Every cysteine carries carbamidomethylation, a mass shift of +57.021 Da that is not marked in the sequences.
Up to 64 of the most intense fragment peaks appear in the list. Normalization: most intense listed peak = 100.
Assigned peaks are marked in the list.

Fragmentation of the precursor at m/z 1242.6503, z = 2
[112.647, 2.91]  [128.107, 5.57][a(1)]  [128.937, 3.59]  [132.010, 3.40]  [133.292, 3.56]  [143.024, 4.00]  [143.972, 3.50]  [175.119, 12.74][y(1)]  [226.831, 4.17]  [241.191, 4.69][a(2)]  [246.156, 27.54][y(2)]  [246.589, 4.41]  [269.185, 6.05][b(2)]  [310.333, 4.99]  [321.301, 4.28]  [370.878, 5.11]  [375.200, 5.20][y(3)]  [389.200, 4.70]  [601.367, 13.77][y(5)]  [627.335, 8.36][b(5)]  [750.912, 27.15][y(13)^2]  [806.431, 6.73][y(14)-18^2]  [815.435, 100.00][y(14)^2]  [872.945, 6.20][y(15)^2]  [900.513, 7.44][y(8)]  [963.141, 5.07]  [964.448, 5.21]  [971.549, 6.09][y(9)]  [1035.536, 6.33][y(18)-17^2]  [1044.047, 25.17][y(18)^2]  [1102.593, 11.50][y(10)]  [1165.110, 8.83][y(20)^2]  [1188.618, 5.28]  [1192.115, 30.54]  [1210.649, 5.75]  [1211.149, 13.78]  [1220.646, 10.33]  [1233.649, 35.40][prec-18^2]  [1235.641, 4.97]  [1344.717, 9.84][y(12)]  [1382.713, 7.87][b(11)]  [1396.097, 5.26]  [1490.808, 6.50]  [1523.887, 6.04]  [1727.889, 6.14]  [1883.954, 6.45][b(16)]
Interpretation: (+42.01)-LLEQTLDERLEMAGIEIIEAR, highly likely
PTMs: acetylation on the N-terminus; Intensity explained: 69%; Bond coverage: 15 of 20; Order not fixed by the main ion series: Q4-T5, L10-E11, G14-E16

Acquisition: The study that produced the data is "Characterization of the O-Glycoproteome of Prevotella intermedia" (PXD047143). Origin (species): Prevotella intermedia ATCC 25611 = DSM 20706. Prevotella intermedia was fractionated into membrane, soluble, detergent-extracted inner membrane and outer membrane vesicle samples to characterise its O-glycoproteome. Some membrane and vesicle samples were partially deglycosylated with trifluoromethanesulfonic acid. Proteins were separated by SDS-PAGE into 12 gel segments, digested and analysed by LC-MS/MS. Cleaved with trypsin. Spectra from Orbitrap Fusion Lumos.